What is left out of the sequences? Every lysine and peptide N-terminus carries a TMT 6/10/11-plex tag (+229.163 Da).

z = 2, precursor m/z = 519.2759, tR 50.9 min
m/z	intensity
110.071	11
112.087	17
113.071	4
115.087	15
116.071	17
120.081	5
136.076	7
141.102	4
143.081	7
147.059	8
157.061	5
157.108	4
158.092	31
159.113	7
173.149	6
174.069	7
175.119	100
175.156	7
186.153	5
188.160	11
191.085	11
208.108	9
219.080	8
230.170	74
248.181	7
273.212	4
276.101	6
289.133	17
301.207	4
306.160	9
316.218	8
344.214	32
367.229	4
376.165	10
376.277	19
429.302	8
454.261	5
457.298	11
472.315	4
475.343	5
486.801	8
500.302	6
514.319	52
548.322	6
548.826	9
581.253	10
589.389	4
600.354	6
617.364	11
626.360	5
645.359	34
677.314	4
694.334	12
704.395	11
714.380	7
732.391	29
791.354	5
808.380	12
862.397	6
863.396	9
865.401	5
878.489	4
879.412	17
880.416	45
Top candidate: NLGMSMR (almost certain, 99%)
Modifications: only the fixed ones | Chemical formula: C39[13C]4H77N12[15N]O12S2 | Theoretical neutral mass: 1036.5361 Da | Explained intensity: 61% | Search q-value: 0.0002 | Organism: Homo sapiens | Measured neutral mass: 1036.537 Da | Order not shown by the fragments: none
Ions assigned: [(175.119, "y1"), (306.160, "y2"), (581.253, "y5"), (694.334, "y6"), (344.214, "b1"), (457.298, "b2"), (514.319, "b3"), (645.359, "b4"), (732.391, "b5"), (157.108, "y1-H2O"), (158.092, "y1-NH3"), (289.133, "y2-NH3"), (376.165, "y3-NH3"), (677.314, "y6-NH3"), (714.380, "b5-H2O"), (316.218, "a1"), (429.302, "a2"), (617.364, "a4"), (704.395, "a5"), (191.085, "int(MS-CO)"), (219.080, "int(MS)"), (276.101, "int(GMS)"), (112.087, "immonium R-NH3"), (230.170, "whole tag")]

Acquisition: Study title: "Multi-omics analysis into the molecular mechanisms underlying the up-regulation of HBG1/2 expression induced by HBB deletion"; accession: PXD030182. The sample was sourced from Homo sapiens. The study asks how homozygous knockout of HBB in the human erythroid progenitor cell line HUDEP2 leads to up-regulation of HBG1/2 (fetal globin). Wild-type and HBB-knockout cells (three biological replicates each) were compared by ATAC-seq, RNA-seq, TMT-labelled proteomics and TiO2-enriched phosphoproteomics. Conditions of this sample: strain: HUDEP2; material: cells; mixed conditions: wild type and HBB knockout. The sample was digested using trypsin. The instrument in this experiment was LTQ Orbitrap; ions were fragmented by HCD.